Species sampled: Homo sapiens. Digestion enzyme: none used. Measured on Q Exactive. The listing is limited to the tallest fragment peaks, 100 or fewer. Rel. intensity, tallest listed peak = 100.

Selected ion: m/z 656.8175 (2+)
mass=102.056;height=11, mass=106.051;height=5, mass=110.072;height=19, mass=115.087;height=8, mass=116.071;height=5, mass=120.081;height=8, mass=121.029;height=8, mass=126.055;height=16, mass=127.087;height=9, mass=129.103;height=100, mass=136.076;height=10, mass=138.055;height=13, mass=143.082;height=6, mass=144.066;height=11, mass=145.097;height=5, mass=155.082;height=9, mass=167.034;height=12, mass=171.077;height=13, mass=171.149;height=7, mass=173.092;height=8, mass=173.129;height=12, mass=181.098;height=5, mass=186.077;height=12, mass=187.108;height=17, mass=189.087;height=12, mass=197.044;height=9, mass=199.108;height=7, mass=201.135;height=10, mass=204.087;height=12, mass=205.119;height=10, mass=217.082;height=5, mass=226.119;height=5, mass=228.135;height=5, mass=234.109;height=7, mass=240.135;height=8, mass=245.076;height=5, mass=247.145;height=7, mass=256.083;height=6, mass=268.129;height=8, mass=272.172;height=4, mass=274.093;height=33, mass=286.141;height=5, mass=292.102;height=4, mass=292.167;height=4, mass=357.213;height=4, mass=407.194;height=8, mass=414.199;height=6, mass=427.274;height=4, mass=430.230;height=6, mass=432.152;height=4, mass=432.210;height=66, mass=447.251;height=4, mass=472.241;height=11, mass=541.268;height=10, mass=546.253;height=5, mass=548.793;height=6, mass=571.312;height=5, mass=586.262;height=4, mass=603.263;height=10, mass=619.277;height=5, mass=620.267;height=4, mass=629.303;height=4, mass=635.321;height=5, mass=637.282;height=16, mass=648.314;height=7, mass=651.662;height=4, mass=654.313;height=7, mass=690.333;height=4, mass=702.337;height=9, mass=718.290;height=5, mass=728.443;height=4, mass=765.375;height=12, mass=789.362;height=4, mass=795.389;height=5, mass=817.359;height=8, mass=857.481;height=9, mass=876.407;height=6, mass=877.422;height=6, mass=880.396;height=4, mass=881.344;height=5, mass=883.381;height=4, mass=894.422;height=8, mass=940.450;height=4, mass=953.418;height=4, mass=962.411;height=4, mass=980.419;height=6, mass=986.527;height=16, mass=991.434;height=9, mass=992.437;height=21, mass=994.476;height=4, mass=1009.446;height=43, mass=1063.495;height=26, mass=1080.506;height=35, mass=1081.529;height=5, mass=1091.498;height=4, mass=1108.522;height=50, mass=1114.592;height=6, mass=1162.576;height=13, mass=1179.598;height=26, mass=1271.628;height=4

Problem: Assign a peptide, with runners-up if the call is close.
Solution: KYDTEKEDVVS (confident)

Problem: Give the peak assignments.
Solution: 106.05 (y1), 205.12 (y2), 292.17 (b2), 407.19 (b3), 637.28 (b5), 765.38 (b6), 894.42 (b7), 1009.45 (b8), 1108.52 (b9), 187.11 (y2-H2O), 619.28 (b5-H2O), 620.27 (b5-NH3), 876.41 (b7-H2O), 991.43 (b8-H2O), 992.44 (b8-NH3), 1091.50 (b9-NH3), 546.25 (b9-NH3++), 648.31 (parent-NH3++), 472.24 (internal-KEDV), 102.06 (Imm-E), 136.08 (Imm-Y)